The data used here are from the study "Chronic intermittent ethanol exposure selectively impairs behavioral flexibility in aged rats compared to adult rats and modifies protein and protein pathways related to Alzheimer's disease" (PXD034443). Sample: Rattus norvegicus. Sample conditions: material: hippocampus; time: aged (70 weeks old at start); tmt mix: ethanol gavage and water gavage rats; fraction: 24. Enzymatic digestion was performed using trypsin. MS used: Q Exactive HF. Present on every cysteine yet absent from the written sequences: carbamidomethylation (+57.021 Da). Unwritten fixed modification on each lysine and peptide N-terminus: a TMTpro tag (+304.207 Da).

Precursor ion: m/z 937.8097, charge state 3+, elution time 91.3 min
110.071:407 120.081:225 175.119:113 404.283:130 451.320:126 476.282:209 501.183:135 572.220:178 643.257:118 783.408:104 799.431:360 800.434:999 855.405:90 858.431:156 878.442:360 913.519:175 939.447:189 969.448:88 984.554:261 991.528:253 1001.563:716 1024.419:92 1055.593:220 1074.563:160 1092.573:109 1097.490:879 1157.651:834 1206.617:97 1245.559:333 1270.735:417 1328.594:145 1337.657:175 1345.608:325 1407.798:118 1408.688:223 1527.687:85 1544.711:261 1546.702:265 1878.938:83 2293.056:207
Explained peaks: 120.081 = immonium F; 175.119 = y1; 404.283 = b1; 476.282 = y4; 799.431 = y7
Proposed peptide: VSCSDNEFTQALTAAIPPESLTR - uncertain
Neutral mass: 2810.407 Da